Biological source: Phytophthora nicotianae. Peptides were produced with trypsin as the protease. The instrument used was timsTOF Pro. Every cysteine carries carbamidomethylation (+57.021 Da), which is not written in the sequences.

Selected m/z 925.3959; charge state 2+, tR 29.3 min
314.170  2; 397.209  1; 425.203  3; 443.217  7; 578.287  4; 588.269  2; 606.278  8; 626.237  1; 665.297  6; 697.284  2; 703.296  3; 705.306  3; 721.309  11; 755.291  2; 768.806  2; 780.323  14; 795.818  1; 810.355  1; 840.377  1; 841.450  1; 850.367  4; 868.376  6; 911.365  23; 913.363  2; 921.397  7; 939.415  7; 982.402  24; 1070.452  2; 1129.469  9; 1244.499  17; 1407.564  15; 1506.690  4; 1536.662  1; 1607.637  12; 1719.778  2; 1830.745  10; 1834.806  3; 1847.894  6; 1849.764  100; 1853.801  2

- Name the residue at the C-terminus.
  Lysine, K.

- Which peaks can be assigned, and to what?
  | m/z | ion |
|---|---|
| 314.17 | b3 |
| 425.20 | b4-H2O |
| 443.22 | b4 |
| 578.29 | a5 |
| 588.27 | b5-H2O |
| 606.28 | b5 |
| 665.30 | y6 |
| 703.30 | b6-H2O |
| 721.31 | b6 |
| 768.81 | y13^2+ |
| 780.32 | y7 |
| 795.82 | y14-NH3^2+ |
| 840.38 | a7 |
| 850.37 | b7-H2O |
| 868.38 | b7 |
| 911.37 | y8 |
| 921.40 | b8-H2O |
| 939.42 | b8 |
| 982.40 | y9 |
| 1070.45 | b9 |
| 1129.47 | y10 |
| 1244.50 | y11 |
| 1407.56 | y12 |
| 1607.64 | y14 |
| 1849.76 | p |

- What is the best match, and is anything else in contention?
  ELAEYDFAMDCTGEAK (90%)

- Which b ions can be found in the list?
  b3, b4, b5, b6, b7, b8 and b9.

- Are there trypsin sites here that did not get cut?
  No missed sites.